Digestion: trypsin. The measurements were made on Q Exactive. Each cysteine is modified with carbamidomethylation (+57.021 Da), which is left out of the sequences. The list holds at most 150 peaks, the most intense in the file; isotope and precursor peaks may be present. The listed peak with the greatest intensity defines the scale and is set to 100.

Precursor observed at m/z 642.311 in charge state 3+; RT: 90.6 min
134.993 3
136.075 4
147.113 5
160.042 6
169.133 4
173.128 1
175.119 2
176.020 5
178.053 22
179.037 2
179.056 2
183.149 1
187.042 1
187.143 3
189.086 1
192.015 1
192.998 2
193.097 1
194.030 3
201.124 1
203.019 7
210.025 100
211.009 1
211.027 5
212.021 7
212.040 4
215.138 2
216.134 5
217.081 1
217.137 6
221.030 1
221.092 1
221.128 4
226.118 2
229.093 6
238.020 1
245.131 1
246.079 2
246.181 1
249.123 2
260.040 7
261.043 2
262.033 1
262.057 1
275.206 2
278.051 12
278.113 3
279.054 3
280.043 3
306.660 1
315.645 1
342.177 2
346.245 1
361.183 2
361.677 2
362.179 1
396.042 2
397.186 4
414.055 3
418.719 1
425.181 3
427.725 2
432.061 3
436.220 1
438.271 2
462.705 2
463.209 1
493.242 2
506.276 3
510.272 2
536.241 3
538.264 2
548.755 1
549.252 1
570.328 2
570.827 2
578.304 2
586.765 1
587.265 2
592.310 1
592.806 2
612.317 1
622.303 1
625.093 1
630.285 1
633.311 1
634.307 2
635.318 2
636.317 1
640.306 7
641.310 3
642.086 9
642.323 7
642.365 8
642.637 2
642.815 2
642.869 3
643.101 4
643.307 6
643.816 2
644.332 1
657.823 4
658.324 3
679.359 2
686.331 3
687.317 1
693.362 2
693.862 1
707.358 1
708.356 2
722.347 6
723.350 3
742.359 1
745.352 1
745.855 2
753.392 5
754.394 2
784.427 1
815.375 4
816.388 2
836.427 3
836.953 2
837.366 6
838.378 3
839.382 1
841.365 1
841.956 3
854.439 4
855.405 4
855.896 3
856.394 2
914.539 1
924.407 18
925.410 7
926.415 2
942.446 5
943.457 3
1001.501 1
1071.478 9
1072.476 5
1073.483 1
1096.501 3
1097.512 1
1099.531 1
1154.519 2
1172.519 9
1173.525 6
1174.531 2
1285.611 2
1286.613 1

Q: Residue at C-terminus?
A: Lysine, i.e. K.

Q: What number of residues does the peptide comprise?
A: The peptide is 17 residues long.

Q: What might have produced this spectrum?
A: SKGYGFITFSDSECAKK
Conf.: very high

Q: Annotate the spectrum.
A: 136.08 -> imm(Y), 147.11 -> y1, 216.13 -> b2, 245.13 -> y4-NH3^2+, 275.21 -> y2, 278.11 -> GYG internal, 346.25 -> y3, 361.68 -> y6^2+, 362.18 -> y6^2+ M+1, 418.72 -> b8-H2O^2+, 425.18 -> GYGF internal, 427.73 -> b8^2+, 436.22 -> b4, 462.71 -> y8^2+, 463.21 -> y8^2+ M+1, 493.24 -> b5, 506.28 -> y4, 536.24 -> y9^2+, 586.77 -> y10^2+, 587.27 -> y10^2+ M+1, 612.32 -> a6, 622.30 -> b6-H2O, 634.31 -> y11-H2O^2+, 635.32 -> y5, 640.31 -> b6, 641.31 -> b6 M+1, 722.35 -> y6, 723.35 -> y6 M+1, 745.35 -> y13^2+, 745.86 -> y13^2+ M+1, 753.39 -> b7, 754.39 -> b7 M+1, 836.43 -> b8-H2O, 837.37 -> y7, 854.44 -> b8, 855.41 -> y15^2+, 924.41 -> y8, 925.41 -> y8 M+1, 926.42 -> y8 M+2, 1001.50 -> b9, 1071.48 -> y9, 1072.48 -> y9 M+1, 1073.48 -> y9 M+2, 1154.52 -> y10-H2O, 1172.52 -> y10, 1173.53 -> y10 M+1, 1174.53 -> y10 M+2, 1285.61 -> y11, 1286.61 -> y11 M+1

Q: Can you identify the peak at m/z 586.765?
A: The ion y10^2+ accounts for m/z 586.765: the last 10 residues (TFSDSECAKK), charge 2+.

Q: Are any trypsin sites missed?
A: Missed after K2 and K16; count 2.